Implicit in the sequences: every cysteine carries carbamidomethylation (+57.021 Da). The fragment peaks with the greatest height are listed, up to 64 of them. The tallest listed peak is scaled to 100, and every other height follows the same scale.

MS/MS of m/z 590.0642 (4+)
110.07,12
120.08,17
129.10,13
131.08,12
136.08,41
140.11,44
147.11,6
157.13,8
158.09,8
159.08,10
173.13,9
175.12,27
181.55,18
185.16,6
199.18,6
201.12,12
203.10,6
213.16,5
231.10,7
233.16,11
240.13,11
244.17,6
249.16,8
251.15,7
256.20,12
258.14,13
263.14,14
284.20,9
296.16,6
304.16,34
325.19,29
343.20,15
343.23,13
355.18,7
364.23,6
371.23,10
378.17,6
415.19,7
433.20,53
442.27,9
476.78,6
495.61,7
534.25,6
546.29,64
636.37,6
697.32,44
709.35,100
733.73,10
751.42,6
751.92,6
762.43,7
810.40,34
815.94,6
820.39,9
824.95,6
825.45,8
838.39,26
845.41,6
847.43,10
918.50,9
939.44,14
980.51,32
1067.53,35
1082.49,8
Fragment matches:
- 175.12: y1 +R
- 304.16: y2 +E
- 433.20: y3 +E
- 546.29: y4 +L
- 709.35: y5 +Y
- 355.18: y5^2+
- 838.39: y6 +E
- 939.44: y7 +T
- 534.25: y8^2+ +Q
- 845.41: y13^2+
- 733.73: y17^3+
- 159.08: b2 +GT
- 343.20: b3 +K[Propionyl]
- 442.27: b4 +V
- 824.95: b14^2+
- 158.09: y1-NH3
- 415.19: y3-H2O
- 820.39: y6-H2O
- 325.19: b3-H2O
- 751.42: b13-H2O^2+
- 815.94: b14-H2O^2+
- 131.08: a2
- 185.16: internal VI-CO
- 203.10: internal TE-CO
- 213.16: internal VI
- 231.10: internal TE
- 240.13: internal KE-H2O
- 251.15: internal LH
- 256.20: internal K[Propionyl]V-CO
- 258.14: internal KE
- 284.20: internal K[Propionyl]V
- 364.23: internal ILH
- 371.23: internal LKE
- 110.07: imm(H)
- 136.08: imm(Y)
- 751.92: b13-H2O^2+ M+1
- 825.45: b14^2+ M+1
Assignment: GTK[Propionyl]VILHLKEDQTEYLEER
Certainty: 90%
Chemical formula: C104H169N27O35
Error: +0.1 ppm
Share of listed intensity explained: 61%
Bond coverage: 12 of 18
Measured neutral mass: 2356.228 Da
Stretches of unproven order: G1-T2, H7-D11

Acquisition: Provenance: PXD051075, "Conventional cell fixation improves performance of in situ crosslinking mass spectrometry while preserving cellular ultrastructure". The study covers Escherichia coli and Homo sapiens. Experimental condition: strain: A549; material: cells; treatment: 4% formaldehyde fixation; dose: 1 mM labeling reagent; time: 30 min labeling; medium: Ham's F-12K with 10% FBS. Protein cleavage by trypsin. Setup: Orbitrap Eclipse, HCD.